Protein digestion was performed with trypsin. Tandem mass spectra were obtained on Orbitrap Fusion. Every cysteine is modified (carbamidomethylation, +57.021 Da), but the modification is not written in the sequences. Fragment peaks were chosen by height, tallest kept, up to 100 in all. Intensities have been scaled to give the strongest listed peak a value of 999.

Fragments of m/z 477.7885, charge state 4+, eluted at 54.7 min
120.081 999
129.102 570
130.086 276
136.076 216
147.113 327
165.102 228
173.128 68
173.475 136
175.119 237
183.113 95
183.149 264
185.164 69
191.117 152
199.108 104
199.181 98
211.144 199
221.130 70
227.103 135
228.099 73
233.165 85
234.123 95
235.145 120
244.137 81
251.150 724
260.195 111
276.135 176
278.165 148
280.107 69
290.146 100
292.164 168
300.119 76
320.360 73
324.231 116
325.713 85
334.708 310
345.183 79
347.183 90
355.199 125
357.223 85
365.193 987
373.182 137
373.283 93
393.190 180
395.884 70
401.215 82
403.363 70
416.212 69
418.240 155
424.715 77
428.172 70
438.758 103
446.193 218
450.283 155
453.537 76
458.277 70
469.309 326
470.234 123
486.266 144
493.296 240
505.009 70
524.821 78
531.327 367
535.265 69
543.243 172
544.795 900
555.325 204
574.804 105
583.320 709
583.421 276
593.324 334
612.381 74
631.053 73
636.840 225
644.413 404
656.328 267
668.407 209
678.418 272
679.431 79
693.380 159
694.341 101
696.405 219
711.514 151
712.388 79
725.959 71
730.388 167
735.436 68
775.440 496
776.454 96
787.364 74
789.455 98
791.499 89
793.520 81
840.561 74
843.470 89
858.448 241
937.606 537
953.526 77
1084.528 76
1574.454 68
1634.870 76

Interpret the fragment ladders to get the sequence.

Precursor m/z 477.7885 at 4+ works out to 1907.125 Da neutral mass.

y fragments, read from the C-terminus, starting with one water and one proton (19.018):
y1 147.113: +128.095 = K
y2 260.195: +113.082 = L/I
y3 373.283: +113.088 = L/I
y5 583.421: +210.138 = a gap that may be L/I + P (this step gives no order)
y6 711.514: +128.093 = K
y7 840.561: +129.047 = E
y8 937.606: +97.045 = P
Last y ion to MH+: 970.53 = an unassigned stretch

b-ion series, N-terminus onward, starting at 1.007 (a proton):
b ion 357.223: +356.216 = an unassigned stretch
b ion 486.266: +129.043 = E
b ion 583.320: +97.054 = P
b ion 696.405: +113.085 = L/I
b ion 843.470: +147.065 = F

Across the two ladders, b 843.470 to the complement of y 937.606: 128.06 = Q

Together the steps give (356.216 Da)EPLFQPEK(210.138 Da)LLK, with each open stretch written as its mass. L = Leu or Ile.

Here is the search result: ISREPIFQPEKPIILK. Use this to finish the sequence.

The gap of 356.216 is ISR, calculated 356.217.
The gap of 210.138 is PI, calculated 210.137.
Peptide mass: 1907.124 Da (calculated).

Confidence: 99%
Peak identities:
120.08 immonium F
129.10 y1-H2O
130.09 y1-NH3
147.11 y1
173.13 a2
183.11 b2-H2O
260.20 y2
292.16 b5++
324.23 internal-PII
355.20 internal-PEK
357.22 b3
373.18 internal-SRE
373.28 y3
469.31 y8++
470.23 internal-SREP
486.27 b4
524.82 y9-NH3++
555.33 a5
583.32 b5
583.42 y5
668.41 a6
678.42 internal-PEKPII
696.41 b6
711.51 y6
776.45 y13++
840.56 y7
843.47 b7
937.61 y8
953.53 b8-H2O